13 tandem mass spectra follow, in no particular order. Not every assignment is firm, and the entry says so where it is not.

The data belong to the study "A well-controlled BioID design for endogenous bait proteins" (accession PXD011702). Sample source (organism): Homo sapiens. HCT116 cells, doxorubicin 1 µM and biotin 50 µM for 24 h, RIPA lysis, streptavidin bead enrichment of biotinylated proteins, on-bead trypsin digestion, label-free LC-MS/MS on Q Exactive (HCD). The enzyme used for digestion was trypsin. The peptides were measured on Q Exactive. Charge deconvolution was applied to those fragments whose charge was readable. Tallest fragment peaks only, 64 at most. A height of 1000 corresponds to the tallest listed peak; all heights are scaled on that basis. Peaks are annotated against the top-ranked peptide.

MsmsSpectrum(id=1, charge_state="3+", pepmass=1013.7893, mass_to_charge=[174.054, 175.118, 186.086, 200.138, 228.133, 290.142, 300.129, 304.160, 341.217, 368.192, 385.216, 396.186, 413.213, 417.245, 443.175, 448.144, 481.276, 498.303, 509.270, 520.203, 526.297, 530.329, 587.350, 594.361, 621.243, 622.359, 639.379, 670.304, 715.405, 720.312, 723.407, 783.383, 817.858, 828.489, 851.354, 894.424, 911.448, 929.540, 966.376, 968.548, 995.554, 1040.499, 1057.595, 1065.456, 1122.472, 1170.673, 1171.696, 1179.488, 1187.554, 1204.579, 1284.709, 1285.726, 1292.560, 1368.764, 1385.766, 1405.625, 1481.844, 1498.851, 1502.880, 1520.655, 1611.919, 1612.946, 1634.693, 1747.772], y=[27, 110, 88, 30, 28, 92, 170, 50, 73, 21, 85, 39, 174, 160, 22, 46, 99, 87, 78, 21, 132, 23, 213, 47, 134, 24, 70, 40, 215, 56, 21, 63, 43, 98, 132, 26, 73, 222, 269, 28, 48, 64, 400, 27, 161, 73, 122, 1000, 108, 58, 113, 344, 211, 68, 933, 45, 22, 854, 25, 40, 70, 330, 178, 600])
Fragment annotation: 175.118 = y1 | 290.142 = y2 | 520.203 = y4 | 621.243 = y5 | 720.312 = y6 | 851.354 = y7 | 966.376 = y8 | 1065.456 = y9 | 1122.472 = y10 | 1179.488 = y11 | 1292.560 = y12 | 817.858 = y15++ | 670.304 = b6 | 783.383 = b7 | 911.448 = b8 | 1040.499 = b9 | 1187.554 = b10 | 1405.625 = b11 | 1520.655 = b12 | 1634.693 = b13 | 1747.772 = b14 | 894.424 = b8-NH3 | 228.133 = internal-IGG | 341.217 = internal-NLI | 443.175 = internal-PESE | 448.144 = internal-W[+31.9898]DN
Call: LPESENLQEFW[+31.9898]DNLIGGVDMVTDDDR
Probability correct: 0.90
Mods: dioxidation on W11
Calculated mass: 3038.3451 Da
Precursor mass error: +0.3 ppm
Intensity explained: 39%

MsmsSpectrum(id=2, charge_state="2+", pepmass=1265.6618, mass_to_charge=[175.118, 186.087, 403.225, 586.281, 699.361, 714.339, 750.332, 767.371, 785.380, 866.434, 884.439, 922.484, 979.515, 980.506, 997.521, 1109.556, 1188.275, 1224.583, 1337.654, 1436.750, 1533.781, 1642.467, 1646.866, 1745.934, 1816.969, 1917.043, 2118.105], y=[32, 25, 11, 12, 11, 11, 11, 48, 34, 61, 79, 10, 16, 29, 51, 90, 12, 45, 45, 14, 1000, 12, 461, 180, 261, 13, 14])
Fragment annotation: 175.118 = y1 | 403.225 = y3 | 1109.556 = y9 | 1224.583 = y10 | 1337.654 = y11 | 1436.750 = y12 | 1533.781 = y13 | 1646.866 = y14 | 1745.934 = y15 | 1816.969 = y16 | 186.087 = b2 | 714.339 = b8 | 785.380 = b9 | 884.439 = b10 | 997.521 = b11 | 767.371 = b9-H2O | 866.434 = b10-H2O | 979.515 = b11-H2O | 980.506 = b11-NH3
Call: GQLDGGSVAVLPVIDSTNQYLLDR
Probability correct: 0.90
Mods: none
Calculated mass: 2529.3075 Da
Precursor mass error: +0.6 ppm
Intensity explained: 96%

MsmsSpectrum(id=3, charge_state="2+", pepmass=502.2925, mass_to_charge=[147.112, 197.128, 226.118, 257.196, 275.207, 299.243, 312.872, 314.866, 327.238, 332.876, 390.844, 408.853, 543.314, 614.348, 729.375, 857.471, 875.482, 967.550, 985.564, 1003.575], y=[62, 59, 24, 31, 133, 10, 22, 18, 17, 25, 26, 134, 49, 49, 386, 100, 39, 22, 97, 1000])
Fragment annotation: 147.112 = y1 | 275.207 = y2 | 327.238 = b3 | 543.314 = b5 | 614.348 = b6 | 729.375 = b7 | 857.471 = b8 | 257.196 = y2-H2O | 197.128 = b2-NH3 | 299.243 = a3 | 1003.575 = precursor
Call: GK[+28.0313]ISEADKK
Probability correct: 0.85
Mods: dimethylation on K2
Calculated mass: 1002.5710 Da
Precursor mass error: -0.5 ppm
Intensity explained: 82%

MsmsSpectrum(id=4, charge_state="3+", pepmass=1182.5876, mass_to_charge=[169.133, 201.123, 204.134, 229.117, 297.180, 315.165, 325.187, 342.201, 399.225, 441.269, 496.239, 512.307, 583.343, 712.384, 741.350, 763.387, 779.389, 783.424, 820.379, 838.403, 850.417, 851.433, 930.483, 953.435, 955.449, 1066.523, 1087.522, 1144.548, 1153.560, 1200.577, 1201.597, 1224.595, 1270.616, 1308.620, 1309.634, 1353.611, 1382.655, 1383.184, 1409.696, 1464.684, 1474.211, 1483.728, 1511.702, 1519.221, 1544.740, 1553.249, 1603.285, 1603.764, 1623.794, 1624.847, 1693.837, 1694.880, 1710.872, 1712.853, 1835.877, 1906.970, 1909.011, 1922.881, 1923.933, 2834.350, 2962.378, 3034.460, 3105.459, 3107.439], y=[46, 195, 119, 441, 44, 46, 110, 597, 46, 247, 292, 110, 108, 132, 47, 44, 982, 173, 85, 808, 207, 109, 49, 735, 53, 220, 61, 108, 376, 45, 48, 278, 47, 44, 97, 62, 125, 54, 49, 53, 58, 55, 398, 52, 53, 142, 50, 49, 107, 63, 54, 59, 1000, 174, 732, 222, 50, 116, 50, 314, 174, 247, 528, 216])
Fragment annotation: 204.134 = y2 | 496.239 = y4 | 779.389 = y7 | 850.417 = y8 | 953.435 = y9 | 1066.523 = y10 | 1153.560 = y11 | 1224.595 = y12 | 1353.611 = y13 | 1511.702 = y15 | 820.379 = y16++ | 1835.877 = y18 | 1922.881 = y19 | 1200.577 = y23++ | 1308.620 = y25++ | 2834.350 = y27 | 3034.460 = y29 | 3105.459 = y30 | 1553.249 = y30++ | 229.117 = b2 | 342.201 = b3 | 441.269 = b4 | 512.307 = b5 | 583.343 = b6 | 712.384 = b7 | 783.424 = b8 | 930.483 = b9 | 1710.872 = b16 | 1906.970 = b18 | 315.165 = y3-H2O | 1544.740 = y30-NH3++ | 1693.837 = b16-NH3 | 201.123 = a2 | 325.187 = internal-PVQ
Call: DLLVAAEAFSELNHLSPVQGTEASLCAPSVYEGK
Probability correct: 0.90

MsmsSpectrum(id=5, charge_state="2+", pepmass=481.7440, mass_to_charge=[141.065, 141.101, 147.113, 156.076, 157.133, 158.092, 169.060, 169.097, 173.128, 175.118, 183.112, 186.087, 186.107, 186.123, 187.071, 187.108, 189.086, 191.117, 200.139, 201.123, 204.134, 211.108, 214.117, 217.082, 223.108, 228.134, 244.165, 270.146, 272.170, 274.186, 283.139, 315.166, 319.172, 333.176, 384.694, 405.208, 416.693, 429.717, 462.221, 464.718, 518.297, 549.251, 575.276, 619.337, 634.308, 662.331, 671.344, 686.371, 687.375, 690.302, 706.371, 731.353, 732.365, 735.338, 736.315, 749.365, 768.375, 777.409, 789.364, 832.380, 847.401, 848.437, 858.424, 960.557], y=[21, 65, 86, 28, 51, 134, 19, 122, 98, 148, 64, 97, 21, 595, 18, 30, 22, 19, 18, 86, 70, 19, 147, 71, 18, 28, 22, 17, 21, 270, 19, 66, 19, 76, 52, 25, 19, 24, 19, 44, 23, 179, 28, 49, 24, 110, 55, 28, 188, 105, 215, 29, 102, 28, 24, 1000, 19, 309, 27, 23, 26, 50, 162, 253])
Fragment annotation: 147.113 = y1 | 204.134 = y2 | 333.176 = y3 | 462.221 = y4 | 549.251 = y5 | 662.331 = y6 | 749.365 = y7 | 848.437 = y8 | 214.117 = b2 | 187.108 = y2-NH3 | 315.166 = y3-H2O | 731.353 = y7-H2O | 283.139 = b3-H2O | 186.123 = a2 | 169.060 = internal-EG-H2O | 173.128 = internal-SL-CO | 183.112 = internal-SL-H2O | 187.071 = internal-EG | 189.086 = internal-SE-CO | 201.123 = internal-SL | 217.082 = internal-SE
Call: NVSLSEEGK
Probability correct: 0.99
Mods: none
Calculated mass: 961.4716 Da
Precursor mass error: +1.9 ppm
Intensity explained: 49%

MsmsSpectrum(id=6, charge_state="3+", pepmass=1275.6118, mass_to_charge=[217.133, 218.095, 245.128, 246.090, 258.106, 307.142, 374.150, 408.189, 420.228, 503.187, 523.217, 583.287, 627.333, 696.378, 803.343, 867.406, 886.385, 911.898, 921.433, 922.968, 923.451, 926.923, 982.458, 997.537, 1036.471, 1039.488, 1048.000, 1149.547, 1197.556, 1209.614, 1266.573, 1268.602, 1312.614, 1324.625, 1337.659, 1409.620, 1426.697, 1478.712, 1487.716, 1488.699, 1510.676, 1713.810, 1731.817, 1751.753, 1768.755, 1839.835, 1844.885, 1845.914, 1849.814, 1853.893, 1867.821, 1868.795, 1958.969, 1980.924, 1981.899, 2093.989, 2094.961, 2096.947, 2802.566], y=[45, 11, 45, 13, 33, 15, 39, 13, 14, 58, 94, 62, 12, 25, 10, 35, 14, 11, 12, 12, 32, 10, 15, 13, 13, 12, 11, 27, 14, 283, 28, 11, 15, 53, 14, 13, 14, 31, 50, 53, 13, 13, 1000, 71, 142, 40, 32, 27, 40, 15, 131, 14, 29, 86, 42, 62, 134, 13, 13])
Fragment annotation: 307.142 = y3 | 420.228 = y4 | 583.287 = y5 | 696.378 = y6 | 997.537 = y9 | 1209.614 = y11 | 1324.625 = y12 | 1487.716 = y13 | 1731.817 = y15 | 1844.885 = y16 | 922.968 = y16++ | 246.090 = b2 | 374.150 = b3 | 503.187 = b4 | 1409.620 = b12 | 1510.676 = b13 | 1768.755 = b16 | 1867.821 = b17 | 1980.924 = b18 | 2093.989 = b19 | 1839.835 = b33++ | 1713.810 = y15-H2O | 1751.753 = b16-NH3 | 1849.814 = b17-H2O | 982.458 = b18-NH3++ | 218.095 = a2 | 217.133 = internal-PF-CO | 245.128 = internal-PF | 258.106 = internal-QE | 408.189 = internal-PFY | 523.217 = internal-PFYD | 627.333 = internal-PDTSII
Call: NMQEPIALHEMDTSNGVLLPFYDPDTSIIYLCGK
Probability correct: 0.90

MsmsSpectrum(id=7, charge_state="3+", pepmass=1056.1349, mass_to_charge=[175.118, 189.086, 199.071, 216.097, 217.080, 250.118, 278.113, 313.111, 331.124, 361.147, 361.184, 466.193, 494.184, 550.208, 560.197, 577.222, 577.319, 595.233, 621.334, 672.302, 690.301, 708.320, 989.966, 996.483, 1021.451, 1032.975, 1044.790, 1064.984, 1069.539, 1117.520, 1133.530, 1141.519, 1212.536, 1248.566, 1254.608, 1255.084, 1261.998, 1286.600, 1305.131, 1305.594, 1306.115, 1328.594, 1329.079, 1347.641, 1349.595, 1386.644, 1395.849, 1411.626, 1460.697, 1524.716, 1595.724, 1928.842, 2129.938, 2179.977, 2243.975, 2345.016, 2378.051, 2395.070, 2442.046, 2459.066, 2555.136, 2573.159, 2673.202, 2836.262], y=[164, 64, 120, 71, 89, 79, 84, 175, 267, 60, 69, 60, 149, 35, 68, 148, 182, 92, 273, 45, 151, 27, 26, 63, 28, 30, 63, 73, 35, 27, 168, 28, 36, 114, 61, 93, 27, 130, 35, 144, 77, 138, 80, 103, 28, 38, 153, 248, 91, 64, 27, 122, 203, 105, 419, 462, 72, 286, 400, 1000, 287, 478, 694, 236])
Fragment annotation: 175.118 = y1 | 361.184 = y3 | 621.334 = y5 | 996.483 = y8 | 1133.530 = y9 | 1248.566 = y10 | 1411.626 = y11 | 1524.716 = y12 | 1595.724 = y13 | 1928.842 = y15 | 1021.451 = y16++ | 1064.984 = y17++ | 2243.975 = y18 | 2345.016 = y19 | 2459.066 = y20 | 1286.600 = y21++ | 2673.202 = y22 | 2836.262 = y23 | 217.080 = b2 | 331.124 = b3 | 494.184 = b4 | 595.233 = b5 | 708.320 = b6 | 1069.539 = y9-CH4SO | 2179.977 = y18-CH4SO | 2395.070 = y20-CH4SO | 2442.046 = y20-NH3 | 2555.136 = y21-NH3 | 1328.594 = y22-NH3++ | 199.071 = b2-H2O | 313.111 = b3-H2O | 577.222 = b5-H2O | 690.301 = b6-H2O | 189.086 = a2 | 466.193 = a4 | 216.097 = internal-TN | 250.118 = internal-NY-CO | 278.113 = internal-NY
Call: DTNYTLNTDSLDW[+31.9898]ALYDHLM[+15.9949]DFLADR
Probability correct: 0.85
Mods: dioxidation on W13 and oxidation on M20
Calculated mass: 3165.3873 Da
Precursor mass error: -1.4 ppm
Intensity explained: 76%

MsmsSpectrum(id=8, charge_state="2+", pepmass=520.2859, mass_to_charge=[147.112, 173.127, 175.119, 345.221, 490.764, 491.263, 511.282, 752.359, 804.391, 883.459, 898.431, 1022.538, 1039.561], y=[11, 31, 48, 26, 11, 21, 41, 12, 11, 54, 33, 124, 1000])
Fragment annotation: 175.119 = y1 | 345.221 = y3 | 883.459 = y8 | 752.359 = b7 | 511.282 = precursor-H2O++ | 1039.561 = precursor
Call: RPSQPEGLR
Probability correct: 0.80

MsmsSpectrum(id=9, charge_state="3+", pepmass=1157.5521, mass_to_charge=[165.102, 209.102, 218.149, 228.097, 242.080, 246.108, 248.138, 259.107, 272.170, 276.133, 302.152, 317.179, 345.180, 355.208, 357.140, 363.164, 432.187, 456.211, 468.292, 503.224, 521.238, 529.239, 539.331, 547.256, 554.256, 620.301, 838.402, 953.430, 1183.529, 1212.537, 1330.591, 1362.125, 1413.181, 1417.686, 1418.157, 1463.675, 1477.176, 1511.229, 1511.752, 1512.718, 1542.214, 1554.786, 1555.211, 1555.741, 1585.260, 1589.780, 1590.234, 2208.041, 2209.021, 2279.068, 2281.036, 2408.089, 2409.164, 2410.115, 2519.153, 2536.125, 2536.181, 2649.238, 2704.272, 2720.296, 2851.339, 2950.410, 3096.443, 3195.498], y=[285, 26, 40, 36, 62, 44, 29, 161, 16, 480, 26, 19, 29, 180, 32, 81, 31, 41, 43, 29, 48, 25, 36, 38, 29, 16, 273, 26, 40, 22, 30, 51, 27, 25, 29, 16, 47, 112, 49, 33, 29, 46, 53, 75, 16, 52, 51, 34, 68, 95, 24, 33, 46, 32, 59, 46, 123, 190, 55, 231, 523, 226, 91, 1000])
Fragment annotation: 218.149 = y2 | 355.208 = y3 | 468.292 = y4 | 539.331 = y5 | 2704.272 = y25 | 2851.339 = y26 | 2950.410 = y27 | 1511.229 = y28++ | 3195.498 = y30 | 276.133 = b2 | 363.164 = b3 | 521.238 = b5 | 620.301 = b6 | 259.107 = b2-NH3 | 432.187 = b4-H2O | 503.224 = b5-H2O | 248.138 = a2 | 209.102 = internal-HA | 228.097 = internal-SSA-H2O | 246.108 = internal-SSA
Call: FQSSAVM[+15.9949]ALQEACE[-18.0106]AYLVGLFEDTNLCAIHAK
Probability correct: 0.10
Also possible: FQSSAVM[+15.9949]ALQEACEAYLVGLFED[-18.0106]TNLCAIHAK (0.10); FQSSAVM[+15.9949]ALQE[-18.0106]ACEAYLVGLFEDTNLCAIHAK (0.10); FQSSAVM[+15.9949]ALQEACEAYLVGLFE[-18.0106]DTNLCAIHAK (0.05)
The site of the modification is ambiguous.

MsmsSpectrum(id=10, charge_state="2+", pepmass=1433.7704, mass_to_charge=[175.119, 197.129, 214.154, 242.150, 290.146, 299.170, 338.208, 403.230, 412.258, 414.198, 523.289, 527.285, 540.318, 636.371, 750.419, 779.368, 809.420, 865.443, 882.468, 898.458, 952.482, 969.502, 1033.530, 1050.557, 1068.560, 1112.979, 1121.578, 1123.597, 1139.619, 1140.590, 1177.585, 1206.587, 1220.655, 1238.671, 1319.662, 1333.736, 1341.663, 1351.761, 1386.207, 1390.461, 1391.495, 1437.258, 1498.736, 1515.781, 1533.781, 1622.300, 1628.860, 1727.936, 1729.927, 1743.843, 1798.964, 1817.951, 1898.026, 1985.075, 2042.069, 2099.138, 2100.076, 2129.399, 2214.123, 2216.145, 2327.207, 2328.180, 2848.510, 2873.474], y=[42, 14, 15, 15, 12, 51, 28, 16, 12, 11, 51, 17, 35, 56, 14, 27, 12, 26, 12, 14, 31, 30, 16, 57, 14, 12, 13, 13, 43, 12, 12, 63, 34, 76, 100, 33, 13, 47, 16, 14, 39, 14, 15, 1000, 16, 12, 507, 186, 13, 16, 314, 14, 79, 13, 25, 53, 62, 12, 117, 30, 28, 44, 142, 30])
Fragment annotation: 175.119 = y1 | 290.146 = y2 | 403.230 = y3 | 1206.587 = y10 | 1319.662 = y11 | 1515.781 = y13 | 1628.860 = y14 | 1727.936 = y15 | 1798.964 = y16 | 1898.026 = y17 | 1985.075 = y18 | 2042.069 = y19 | 2099.138 = y20 | 2214.123 = y21 | 2327.207 = y22 | 242.150 = b2 | 412.258 = b4 | 540.318 = b5 | 882.468 = b9 | 969.502 = b10 | 1068.560 = b11 | 1139.619 = b12 | 1238.671 = b13 | 1351.761 = b14 | 1498.736 = y13-NH3 | 338.208 = b3-NH3 | 523.289 = b5-NH3 | 636.371 = b6-NH3 | 750.419 = b7-H2O | 865.443 = b9-NH3 | 952.482 = b10-NH3 | 1050.557 = b11-H2O | 1121.578 = b12-H2O | 1220.655 = b13-H2O | 1333.736 = b14-H2O | 214.154 = a2 | 197.129 = internal-PV | 299.170 = internal-LGQ | 414.198 = internal-GQLD
Call: QILGQLDGGSVAVLPVID[-18.0106]STNQYLLDR
Probability correct: 0.40
Also possible: QILGQLDGGSVAVLPVIDS[-18.0106]TNQYLLDR (0.25); QILGQLDGGSVAVLPVIDST[-18.0106]NQYLLDR (0.20)
The site of the modification is ambiguous.

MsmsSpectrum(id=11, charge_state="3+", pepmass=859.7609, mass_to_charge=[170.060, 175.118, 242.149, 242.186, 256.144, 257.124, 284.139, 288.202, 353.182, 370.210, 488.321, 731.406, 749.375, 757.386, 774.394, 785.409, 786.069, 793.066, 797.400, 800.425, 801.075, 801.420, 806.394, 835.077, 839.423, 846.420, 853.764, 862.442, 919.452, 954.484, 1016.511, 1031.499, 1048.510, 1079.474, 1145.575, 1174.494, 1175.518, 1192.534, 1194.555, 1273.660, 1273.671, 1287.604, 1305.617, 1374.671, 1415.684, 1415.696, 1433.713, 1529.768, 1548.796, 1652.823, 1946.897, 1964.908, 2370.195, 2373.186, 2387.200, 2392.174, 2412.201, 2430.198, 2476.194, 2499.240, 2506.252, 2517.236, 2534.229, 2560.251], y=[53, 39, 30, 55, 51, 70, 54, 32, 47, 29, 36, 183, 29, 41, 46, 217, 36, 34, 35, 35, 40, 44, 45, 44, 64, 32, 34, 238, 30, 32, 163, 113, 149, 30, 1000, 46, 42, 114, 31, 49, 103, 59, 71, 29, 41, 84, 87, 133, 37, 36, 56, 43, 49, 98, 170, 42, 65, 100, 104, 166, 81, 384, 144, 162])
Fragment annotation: 175.118 = y1 | 288.202 = y2 | 488.321 = y4 | 731.406 = y7 | 862.442 = y8 | 1048.510 = y9 | 1145.575 = y10 | 1273.671 = y11 | 2392.174 = y21 | 257.124 = b3 | 370.210 = b4 | 1529.768 = b14 | 1031.499 = y9-NH3 | 353.182 = b4-NH3 | 1174.494 = b11-NH3 | 1415.684 = b13-NH3 | 853.764 = precursor-H2O+++ | 242.149 = internal-GAL | 242.186 = internal-IK | 256.144 = internal-PW-CO | 284.139 = internal-PW
Call: QGALLLEQDGIIKPWMGGEISLR and an iron(III) ion in place of three protons (+52.911 Da), position not fixed by the fragments
Probability correct: 0.90

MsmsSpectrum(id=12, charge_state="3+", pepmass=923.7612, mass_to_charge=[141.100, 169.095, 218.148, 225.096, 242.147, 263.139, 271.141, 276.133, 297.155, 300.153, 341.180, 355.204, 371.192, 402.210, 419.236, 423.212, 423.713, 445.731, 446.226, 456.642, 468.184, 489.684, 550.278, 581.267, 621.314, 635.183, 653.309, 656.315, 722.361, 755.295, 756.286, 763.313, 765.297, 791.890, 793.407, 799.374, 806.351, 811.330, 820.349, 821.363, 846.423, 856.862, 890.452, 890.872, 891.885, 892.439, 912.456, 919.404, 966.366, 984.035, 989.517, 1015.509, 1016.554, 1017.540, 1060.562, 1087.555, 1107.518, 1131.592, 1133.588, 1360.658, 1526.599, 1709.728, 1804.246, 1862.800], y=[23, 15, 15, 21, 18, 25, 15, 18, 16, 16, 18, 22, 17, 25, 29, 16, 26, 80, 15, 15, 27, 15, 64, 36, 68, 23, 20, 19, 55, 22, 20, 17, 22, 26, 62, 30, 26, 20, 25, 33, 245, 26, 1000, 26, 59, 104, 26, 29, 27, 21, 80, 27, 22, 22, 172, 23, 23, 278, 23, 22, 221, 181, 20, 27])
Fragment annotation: 419.236 = y3 | 550.278 = y4 | 621.314 = y5 | 722.361 = y6 | 793.407 = y7 | 890.452 = y8 | 445.731 = y8++ | 989.517 = y9 | 1060.562 = y10 | 1131.592 = y11 | 225.096 = b2 | 468.184 = b4 | 581.267 = b5 | 799.374 = b7 | 912.456 = b8 | 763.313 = b13++ | 1709.728 = b15 | 890.872 = b16++ | 402.210 = y3-NH3 | 811.330 = b14-NH3++ | 1862.800 = b17-NH3 | 242.147 = internal-AAV | 300.153 = internal-DLA | 341.180 = internal-PATA
Call: HSQDLAFLSMLNDIAAVPATAMPFR with an iron(III) ion in place of three protons (+52.911 Da) (unlocalised)
Probability correct: 0.90

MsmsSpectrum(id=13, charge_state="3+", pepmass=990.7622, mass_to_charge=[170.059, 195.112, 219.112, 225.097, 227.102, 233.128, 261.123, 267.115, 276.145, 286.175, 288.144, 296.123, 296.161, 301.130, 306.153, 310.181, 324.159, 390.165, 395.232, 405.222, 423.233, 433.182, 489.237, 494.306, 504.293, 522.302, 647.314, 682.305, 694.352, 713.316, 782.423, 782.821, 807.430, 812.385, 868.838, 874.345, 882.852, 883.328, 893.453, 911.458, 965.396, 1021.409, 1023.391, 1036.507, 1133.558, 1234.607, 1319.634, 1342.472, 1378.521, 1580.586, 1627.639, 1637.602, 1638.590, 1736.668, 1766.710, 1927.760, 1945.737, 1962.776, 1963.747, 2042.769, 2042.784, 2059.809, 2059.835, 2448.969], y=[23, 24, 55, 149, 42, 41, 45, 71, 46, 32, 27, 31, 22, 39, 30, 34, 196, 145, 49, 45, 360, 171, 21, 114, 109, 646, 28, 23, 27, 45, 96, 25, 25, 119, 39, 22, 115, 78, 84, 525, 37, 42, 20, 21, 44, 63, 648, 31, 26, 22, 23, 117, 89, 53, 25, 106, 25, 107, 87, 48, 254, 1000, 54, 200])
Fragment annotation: 1378.521 = y11 | 1580.586 = y13 | 1637.602 = y14 | 1736.668 = y15 | 868.838 = y15++ | 1962.776 = y17 | 2059.809 = y18 | 2448.969 = y21 | 225.097 = b2 | 423.233 = b4 | 522.302 = b5 | 310.181 = b6++ | 782.423 = b7 | 911.458 = b8 | 1234.607 = b11 | 1945.737 = y17-NH3 | 2042.784 = y18-NH3 | 1021.409 = y18-H2O++ | 306.153 = b3-H2O | 405.222 = b4-H2O | 504.293 = b5-H2O | 893.453 = b8-H2O | 494.306 = a5 | 195.112 = internal-PP | 227.102 = internal-EP | 233.128 = internal-PY-CO | 261.123 = internal-PY | 286.175 = internal-SVV | 301.130 = internal-HY | 390.165 = internal-PYE | 713.316 = internal-PYEPPE
Call: HSVVVPYEPPEVGSDCTTIHYNYM[+15.9949]CN
Probability correct: 0.90
Mods: oxidation on M24
Calculated mass: 2969.2670 Da
Precursor mass error: -0.8 ppm
Intensity explained: 65%